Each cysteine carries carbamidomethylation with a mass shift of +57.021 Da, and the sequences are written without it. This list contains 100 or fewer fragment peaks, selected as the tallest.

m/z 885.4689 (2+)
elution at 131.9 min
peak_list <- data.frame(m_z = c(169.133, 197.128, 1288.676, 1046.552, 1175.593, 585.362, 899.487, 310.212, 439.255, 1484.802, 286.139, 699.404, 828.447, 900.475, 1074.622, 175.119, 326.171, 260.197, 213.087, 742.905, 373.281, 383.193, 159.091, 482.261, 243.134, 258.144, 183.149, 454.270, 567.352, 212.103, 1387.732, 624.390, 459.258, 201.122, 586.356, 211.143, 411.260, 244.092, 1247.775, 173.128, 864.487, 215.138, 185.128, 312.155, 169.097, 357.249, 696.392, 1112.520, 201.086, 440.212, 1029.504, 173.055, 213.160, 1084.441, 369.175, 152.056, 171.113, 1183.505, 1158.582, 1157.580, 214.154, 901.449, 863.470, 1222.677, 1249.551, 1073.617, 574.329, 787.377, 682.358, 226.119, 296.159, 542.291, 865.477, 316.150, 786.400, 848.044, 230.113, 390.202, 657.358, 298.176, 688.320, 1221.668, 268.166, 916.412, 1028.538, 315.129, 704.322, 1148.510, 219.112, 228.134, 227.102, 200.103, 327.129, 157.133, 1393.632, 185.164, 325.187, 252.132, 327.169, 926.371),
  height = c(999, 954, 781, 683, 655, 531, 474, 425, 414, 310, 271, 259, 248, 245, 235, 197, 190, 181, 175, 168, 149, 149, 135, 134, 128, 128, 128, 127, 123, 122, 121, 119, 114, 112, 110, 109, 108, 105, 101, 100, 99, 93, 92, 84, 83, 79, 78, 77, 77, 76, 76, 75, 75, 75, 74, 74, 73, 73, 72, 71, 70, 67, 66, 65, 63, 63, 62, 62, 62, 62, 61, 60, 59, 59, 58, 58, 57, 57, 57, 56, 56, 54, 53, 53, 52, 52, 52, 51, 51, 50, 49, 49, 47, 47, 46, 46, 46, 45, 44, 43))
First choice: DGLPVLEFAENPDILK [high]
Precursor mass error: -0.8 ppm | Matched intensity: 48% | Backbone bonds with an ion: 12 of 15 | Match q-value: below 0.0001 | Source protein: Coenzyme A biosynthesis bifunctional protein CoaBC (coaBC, Q5LWD4) | Order not fixed by the main ion series: D1-G2, P12-D13, L15-K16
Fragment ions:
1288.676	y11+
1046.552	y9+
1175.593	y10+
585.362	y5+
899.487	y8+
310.212	int. LPV
439.255	int. PVLE
1484.802	y13+
286.139	b3+
699.404	y6+
828.447	y7+
326.171	int. PDI
260.197	y2+
742.905	y13++
373.281	y3+
383.193	b4+
482.261	b5+
258.144	a3+
454.270	a5+
567.352	y5-H2O+
440.212	int. NPDI
173.055	b2+
1158.582	y10-H2O+ iso1
1157.580	y10-H2O+
390.202	int. LEF
657.358	int. PVLEFA
268.166	int. GLP
1028.538	y9-H2O+
315.129	int. AEN
327.129	int. NPD

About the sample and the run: Species listed for the study: Alteromonas macleodii and Ruegeria pomeroyi DSS-3. Experimental condition: strain: DSS-3; material: cells; medium: glucose + acetate. Proteins were proteolysed with trypsin. The data come from Orbitrap Fusion.